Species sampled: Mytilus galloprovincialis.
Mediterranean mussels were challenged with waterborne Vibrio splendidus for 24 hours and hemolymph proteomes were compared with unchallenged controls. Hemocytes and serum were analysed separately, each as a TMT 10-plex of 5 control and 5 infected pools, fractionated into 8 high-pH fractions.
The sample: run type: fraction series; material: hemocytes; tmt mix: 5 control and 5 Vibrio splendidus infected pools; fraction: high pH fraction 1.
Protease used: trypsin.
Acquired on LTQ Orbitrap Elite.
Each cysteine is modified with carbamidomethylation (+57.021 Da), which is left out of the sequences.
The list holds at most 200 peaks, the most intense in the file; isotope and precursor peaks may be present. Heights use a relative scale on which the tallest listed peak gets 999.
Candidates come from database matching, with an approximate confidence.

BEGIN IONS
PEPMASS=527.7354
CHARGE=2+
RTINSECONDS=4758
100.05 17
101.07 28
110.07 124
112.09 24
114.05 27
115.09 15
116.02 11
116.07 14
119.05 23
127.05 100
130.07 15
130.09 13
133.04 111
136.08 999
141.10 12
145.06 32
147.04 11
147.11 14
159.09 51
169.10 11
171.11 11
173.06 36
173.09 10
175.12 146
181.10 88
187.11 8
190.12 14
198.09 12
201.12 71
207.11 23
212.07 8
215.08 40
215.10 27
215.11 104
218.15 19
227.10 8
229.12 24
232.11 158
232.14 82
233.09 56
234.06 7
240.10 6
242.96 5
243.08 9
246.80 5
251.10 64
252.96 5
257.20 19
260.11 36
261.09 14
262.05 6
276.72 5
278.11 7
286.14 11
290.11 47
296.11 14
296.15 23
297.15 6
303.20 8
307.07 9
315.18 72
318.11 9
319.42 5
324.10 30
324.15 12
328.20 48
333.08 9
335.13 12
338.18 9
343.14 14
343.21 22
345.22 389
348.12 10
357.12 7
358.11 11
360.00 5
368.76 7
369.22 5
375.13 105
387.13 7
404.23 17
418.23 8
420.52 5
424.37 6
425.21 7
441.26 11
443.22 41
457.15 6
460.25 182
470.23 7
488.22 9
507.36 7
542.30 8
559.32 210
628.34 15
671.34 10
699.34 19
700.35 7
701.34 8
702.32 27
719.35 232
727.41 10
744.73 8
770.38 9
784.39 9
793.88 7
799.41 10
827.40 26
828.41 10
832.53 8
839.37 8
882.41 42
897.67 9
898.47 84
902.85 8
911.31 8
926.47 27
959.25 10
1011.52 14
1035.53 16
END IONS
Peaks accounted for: 175.12 y1 +R, 232.14 y2 +G, 345.22 y3 +L, 460.25 y4 +D, 559.32 y5 +V, 719.35 y6 +C, 882.41 y7 +Y, 173.06 b2 +GD, 215.11 y2-NH3, 328.20 y3-NH3, 443.22 y4-NH3, 542.30 y5-NH3, 701.34 y6-H2O, 702.32 y6-NH3, 318.11 b3-H2O, 145.06 a2, 171.11 int LG, 187.11 int VD-CO, 201.12 int DL-CO, 215.10 int VD, 229.12 int DL, 232.11 int CV-CO, 260.11 int CV, 286.14 int DLG, 296.11 int YC-CO, 324.10 int YC, 375.13 int CVD, 488.22 int CVDL, 112.09 Imm-R-NH3, 133.04 Imm-C(cam), 136.08 Imm-Y
ID: GDYCVDLGR
Probability correct: 0.99
PTMs: only the fixed ones
Formula: C43H67N13O16S
Precursor mass error: +1.2 ppm
Share of listed intensity explained: 67%
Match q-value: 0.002
Residues whose order the peaks leave open: G1-D2